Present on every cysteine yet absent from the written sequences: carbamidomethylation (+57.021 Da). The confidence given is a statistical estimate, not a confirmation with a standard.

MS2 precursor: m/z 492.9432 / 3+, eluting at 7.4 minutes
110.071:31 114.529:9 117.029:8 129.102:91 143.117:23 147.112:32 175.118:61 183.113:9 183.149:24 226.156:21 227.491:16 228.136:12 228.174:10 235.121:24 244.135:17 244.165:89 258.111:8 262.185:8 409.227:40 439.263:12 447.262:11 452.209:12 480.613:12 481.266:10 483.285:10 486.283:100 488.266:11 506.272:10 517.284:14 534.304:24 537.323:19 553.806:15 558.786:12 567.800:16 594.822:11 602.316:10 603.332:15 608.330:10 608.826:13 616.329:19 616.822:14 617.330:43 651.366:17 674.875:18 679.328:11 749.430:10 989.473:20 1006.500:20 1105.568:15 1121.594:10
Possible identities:
  KVQEDKPHTAVPK | 0.99
PTMs: none; Formula: C65H109N19O20; Precursor error: -1.3 ppm; Matched intensity: 44%; Bonds covered: 8 of 12; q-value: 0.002; Species: Bos taurus; Observed mass: 1475.808 Da
Fragment assignments: 110.071 [imm H], 129.102 [y1-H2O], 147.112 [y1], 226.156 [y2-H2O], 228.174 [b2], 244.165 [y2], 439.263 [y8++], 488.266 [y9-NH3++], 506.272 [internal PHTAV], 558.786 [b10-H2O++], 567.800 [b10++], 608.330 [b11-H2O++], 608.826 [b11-NH3++], 616.329 [y11-H2O++], 616.822 [y11-NH3++], 617.330 [b11++], 674.875 [y12++], 749.430 [y7], 1121.594 [y10]

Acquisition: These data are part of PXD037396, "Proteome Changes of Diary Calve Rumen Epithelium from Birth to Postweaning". Sampled organism(s): Bos taurus. Sample conditions: strain: Holstein; material: rumen epithelium. For digestion, trypsin was used. Instrument = Q Exactive HF; fragmentation = HCD.